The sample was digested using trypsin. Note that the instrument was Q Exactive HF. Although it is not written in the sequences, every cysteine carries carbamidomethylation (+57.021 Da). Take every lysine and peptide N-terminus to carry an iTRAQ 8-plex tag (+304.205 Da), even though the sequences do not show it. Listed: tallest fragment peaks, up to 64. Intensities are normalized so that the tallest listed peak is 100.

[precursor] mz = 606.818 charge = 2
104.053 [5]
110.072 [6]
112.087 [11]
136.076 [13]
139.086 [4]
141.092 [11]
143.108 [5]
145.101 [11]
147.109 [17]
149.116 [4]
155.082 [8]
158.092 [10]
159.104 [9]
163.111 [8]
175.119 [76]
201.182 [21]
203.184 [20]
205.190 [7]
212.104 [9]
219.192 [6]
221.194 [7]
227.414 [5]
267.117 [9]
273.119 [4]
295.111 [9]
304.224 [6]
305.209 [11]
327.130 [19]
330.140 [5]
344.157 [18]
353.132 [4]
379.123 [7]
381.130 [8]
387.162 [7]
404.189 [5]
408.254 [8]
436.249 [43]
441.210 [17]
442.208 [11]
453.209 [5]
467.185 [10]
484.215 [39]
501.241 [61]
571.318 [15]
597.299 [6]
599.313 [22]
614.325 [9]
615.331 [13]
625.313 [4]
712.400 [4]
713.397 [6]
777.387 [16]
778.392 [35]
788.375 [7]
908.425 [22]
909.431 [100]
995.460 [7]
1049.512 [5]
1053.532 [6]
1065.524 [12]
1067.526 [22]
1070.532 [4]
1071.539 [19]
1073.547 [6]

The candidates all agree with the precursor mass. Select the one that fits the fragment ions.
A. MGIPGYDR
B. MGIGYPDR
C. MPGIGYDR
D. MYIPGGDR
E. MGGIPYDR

D - MYIPGGDR.

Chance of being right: 0.99
Peak labels:
104.053,Imm-M
112.087,Imm-R-NH3
136.076,Imm-Y
158.092,y1-NH3
175.119,y1
212.104,internal-PGG
273.119,y2-NH3
327.130,internal-PGGD
330.140,y3-NH3
387.162,y4-NH3
404.189,y4
408.254,a1
436.249,b1
484.215,y5-NH3
501.241,y5
571.318,a2
597.299,y6-NH3
599.313,b2
614.325,y6
712.400,b3
777.387,y7